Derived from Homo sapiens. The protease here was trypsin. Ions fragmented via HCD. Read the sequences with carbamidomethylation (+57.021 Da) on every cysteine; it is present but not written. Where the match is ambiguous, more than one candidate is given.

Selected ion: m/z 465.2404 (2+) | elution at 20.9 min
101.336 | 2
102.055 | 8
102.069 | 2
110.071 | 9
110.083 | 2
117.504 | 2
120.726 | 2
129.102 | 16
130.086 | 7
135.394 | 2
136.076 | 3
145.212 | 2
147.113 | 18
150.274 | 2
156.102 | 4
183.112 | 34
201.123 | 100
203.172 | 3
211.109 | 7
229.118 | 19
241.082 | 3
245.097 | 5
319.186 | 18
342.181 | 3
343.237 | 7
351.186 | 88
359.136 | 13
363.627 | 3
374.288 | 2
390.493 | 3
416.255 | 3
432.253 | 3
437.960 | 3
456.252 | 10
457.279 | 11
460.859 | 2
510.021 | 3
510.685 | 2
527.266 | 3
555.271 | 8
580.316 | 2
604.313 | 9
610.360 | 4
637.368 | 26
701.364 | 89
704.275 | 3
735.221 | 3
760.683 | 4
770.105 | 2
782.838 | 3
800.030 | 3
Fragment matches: 147.113 y1+ +K; 343.237 y3+ +PV; 457.279 y4+ +N; 604.313 y5+ +M[Oxidation]; 701.364 y6+ +P; 351.186 y6++; 229.118 b2+ +EV; 129.102 y1-H2O+; 130.086 y1-NH3+; 637.368 y6-CH4SO+; 319.186 y6-CH4SO++; 211.109 b2-H2O+; 102.055 a1+; 201.123 a2+; 245.097 internal PM[Oxidation]; 359.136 internal PM[Oxidation]N
Leading candidate: EVPM[Oxidation]NPVK
How sure: confident
Other candidates: n/a
Chemical formula: C40H68N10O13S
Monoisotopic mass: 928.4688 Da
Intensity explained: 76%
Bond coverage: 5 of 7
Protein: Interferon regulatory factor 6 (IRF6, O14896)
Location: 102-109
Neutral mass: 928.466 Da
Residues whose order the peaks leave open: E1-V2, P6-V7